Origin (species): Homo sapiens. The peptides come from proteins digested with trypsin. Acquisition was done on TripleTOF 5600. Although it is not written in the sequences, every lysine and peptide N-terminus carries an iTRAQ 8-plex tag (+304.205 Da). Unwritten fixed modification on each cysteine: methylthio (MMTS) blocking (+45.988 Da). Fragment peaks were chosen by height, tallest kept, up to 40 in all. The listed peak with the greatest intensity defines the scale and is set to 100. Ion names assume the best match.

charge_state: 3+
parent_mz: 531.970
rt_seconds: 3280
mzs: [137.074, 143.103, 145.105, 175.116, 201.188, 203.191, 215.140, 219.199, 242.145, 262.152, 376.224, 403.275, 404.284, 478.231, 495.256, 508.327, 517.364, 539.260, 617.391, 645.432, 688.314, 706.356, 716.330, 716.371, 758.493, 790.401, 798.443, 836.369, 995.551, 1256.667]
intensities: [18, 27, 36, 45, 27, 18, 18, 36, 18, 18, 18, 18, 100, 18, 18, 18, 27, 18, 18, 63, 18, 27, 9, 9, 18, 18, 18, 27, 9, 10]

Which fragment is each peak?
404.28 -> b1, 645.43 -> b3, 175.12 -> y1, 517.36 -> b2, 215.14 -> LT internal, 262.15 -> y2, 478.23 -> y4, 688.31 -> y6-NH3, 758.49 -> b4

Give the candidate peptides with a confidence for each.
VLQLMNLTDSR
Match probability: 99%
Not ruled out: none found

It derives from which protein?
Exportin-7 (XPO7, Q9UIA9), residues 527 to 537.

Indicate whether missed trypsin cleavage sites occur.
It has none.

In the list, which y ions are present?
y1, y2 and y4.

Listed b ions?
b1, b2, b3 and b4.